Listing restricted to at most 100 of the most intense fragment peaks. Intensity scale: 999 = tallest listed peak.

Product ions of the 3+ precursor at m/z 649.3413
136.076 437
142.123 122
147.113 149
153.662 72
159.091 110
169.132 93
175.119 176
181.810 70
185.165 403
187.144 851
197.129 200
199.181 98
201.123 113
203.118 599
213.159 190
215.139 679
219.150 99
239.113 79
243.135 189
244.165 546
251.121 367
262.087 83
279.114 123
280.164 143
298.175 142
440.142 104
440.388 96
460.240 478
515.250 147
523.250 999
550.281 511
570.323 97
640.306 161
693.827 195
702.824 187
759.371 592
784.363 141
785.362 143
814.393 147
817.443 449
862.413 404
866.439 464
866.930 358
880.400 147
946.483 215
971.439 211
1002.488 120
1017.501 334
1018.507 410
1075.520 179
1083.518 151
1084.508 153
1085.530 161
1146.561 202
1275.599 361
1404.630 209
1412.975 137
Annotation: y1 +K at 147.113; y2 +P at 244.165; y7 at 817.443; y8 +E at 946.483; y9 +E at 1075.520; y10 +A at 1146.561; y11 +E at 1275.599; y12 +E at 1404.630; y12++ at 702.824; y13++ +I at 759.371; y15++ +TI at 866.439; b2 +LT at 215.139; y5-H2O at 570.323; y12-H2O++ at 693.827; b2-H2O at 197.129; b3-H2O at 298.175; a2 at 187.144
Top candidate: LTTIIEEAEETQESKPK, probability 99%
Elemental formula: C83H140N20O33; Calculated monoisotopic mass: 1944.9892 Da; Precursor error: +6.6 ppm; Intensity explained: 39%; Bond coverage: 10 of 16; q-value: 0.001; Protein match: Epiplakin (Eppk1, Q8R0W0); Taxon: Mus musculus

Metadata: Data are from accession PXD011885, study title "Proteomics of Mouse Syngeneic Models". The sample analysed here came from Mus musculus. Recorded for this sample: strain: 4T1; tumor type: breast cancer; extract: membrane-enriched fraction. The digest was prepared with trypsin. Instrument used: Q Exactive. Fragmentation used: HCD.